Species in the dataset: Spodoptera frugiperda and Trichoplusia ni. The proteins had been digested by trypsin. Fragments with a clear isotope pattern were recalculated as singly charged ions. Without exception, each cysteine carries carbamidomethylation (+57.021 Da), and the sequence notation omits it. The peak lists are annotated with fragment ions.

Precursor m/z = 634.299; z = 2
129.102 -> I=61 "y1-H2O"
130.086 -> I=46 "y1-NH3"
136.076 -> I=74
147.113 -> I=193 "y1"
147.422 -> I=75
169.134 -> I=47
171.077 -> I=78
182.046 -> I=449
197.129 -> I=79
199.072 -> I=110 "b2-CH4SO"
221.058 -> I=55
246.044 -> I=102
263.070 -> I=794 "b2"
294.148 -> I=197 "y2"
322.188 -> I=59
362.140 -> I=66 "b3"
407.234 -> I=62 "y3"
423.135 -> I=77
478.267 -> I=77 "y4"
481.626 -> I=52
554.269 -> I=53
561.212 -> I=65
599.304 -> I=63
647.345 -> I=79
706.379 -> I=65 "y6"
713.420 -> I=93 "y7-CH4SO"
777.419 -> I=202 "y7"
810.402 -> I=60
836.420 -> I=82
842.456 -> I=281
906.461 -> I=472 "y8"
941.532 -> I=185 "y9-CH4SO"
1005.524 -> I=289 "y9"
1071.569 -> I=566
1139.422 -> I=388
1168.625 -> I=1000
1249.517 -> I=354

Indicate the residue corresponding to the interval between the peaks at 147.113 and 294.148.
Between the peaks lies a gap of 147.035, matching methionine (M) with oxidation, for which the residue mass is 147.035.

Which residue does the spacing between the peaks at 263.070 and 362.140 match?
Difference 99.070, in line with valine (V) (residue mass 99.068).

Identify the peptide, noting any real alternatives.
DM(+15.99)VEADLALM(+15.99)K (0.99)

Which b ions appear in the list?
b2 and b3.

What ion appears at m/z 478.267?
Identity of m/z 478.267: y4 - the last 4 residues (ALMK), charge 1+.

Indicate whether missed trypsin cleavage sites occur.
It has none.

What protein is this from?
GDP-mannose 4,6-dehydratase (LOC113503730, A0A7E5WLP2, Trichoplusia ni), residues 346 to 356.